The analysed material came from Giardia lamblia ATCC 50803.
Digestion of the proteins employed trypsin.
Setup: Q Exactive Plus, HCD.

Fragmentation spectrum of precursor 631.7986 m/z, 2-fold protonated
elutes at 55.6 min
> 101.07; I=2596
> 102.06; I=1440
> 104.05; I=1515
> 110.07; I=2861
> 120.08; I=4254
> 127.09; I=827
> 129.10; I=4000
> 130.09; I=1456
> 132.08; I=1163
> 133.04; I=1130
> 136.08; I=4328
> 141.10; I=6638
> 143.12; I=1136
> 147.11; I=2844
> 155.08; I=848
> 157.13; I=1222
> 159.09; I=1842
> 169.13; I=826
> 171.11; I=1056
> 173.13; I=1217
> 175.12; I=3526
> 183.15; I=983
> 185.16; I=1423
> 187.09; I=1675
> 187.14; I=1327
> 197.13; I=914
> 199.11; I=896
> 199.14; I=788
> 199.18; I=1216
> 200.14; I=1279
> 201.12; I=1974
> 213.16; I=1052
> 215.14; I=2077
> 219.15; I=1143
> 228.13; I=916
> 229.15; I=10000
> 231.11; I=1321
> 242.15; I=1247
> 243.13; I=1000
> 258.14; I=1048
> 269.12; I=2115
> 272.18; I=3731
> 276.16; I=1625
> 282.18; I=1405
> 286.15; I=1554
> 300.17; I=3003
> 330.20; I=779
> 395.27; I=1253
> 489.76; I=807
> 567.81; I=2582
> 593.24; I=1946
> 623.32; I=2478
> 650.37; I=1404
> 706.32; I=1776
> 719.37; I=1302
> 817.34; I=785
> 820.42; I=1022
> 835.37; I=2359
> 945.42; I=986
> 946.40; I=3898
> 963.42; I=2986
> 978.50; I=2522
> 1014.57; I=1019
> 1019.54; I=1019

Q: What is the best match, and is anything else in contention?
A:
1) LWQELSDDEK: very high

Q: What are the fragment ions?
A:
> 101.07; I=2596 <imm. Q>
> 102.06; I=1440 <imm. E>
> 104.05; I=1515 <?>
> 110.07; I=2861 <?>
> 120.08; I=4254 <?>
> 127.09; I=827 <?>
> 129.10; I=4000 <y1-H2O>
> 130.09; I=1456 <y1-NH3>
> 132.08; I=1163 <?>
> 133.04; I=1130 <?>
> 136.08; I=4328 <?>
> 141.10; I=6638 <?>
> 143.12; I=1136 <?>
> 147.11; I=2844 <y1>
> 155.08; I=848 <?>
> 157.13; I=1222 <?>
> 159.09; I=1842 <imm. W>
> 169.13; I=826 <?>
> 171.11; I=1056 <?>
> 173.13; I=1217 <?>
> 175.12; I=3526 <?>
> 183.15; I=983 <?>
> 185.16; I=1423 <?>
> 187.09; I=1675 <?>
> 187.14; I=1327 <?>
> 197.13; I=914 <?>
> 199.11; I=896 <?>
> 199.14; I=788 <?>
> 199.18; I=1216 <?>
> 200.14; I=1279 <?>
> 201.12; I=1974 <?>
> 213.16; I=1052 <?>
> 215.14; I=2077 <?>
> 219.15; I=1143 <?>
> 228.13; I=916 <?>
> 229.15; I=10000 <?>
> 231.11; I=1321 <?>
> 242.15; I=1247 <?>
> 243.13; I=1000 <?>
> 258.14; I=1048 <y2-H2O>
> 269.12; I=2115 <?>
> 272.18; I=3731 <a2>
> 276.16; I=1625 <y2>
> 282.18; I=1405 <?>
> 286.15; I=1554 <?>
> 300.17; I=3003 <b2>
> 330.20; I=779 <?>
> 395.27; I=1253 <?>
> 489.76; I=807 <?>
> 567.81; I=2582 <?>
> 593.24; I=1946 <y5>
> 623.32; I=2478 <?>
> 650.37; I=1404 <?>
> 706.32; I=1776 <y6>
> 719.37; I=1302 <?>
> 817.34; I=785 <?>
> 820.42; I=1022 <?>
> 835.37; I=2359 <y7>
> 945.42; I=986 <y8-H2O>
> 946.40; I=3898 <y8-NH3>
> 963.42; I=2986 <y8>
> 978.50; I=2522 <?>
> 1014.57; I=1019 <?>
> 1019.54; I=1019 <?>

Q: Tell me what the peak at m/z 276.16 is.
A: Peak m/z 276.16 -> y2: the last 2 residues (EK), charge 1+.

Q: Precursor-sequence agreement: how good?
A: Expected m/z 631.7986; deviation 0.0 ppm.

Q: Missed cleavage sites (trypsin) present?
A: Missed sites: 0.

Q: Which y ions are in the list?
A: y1, y2, y5, y6, y7 and y8.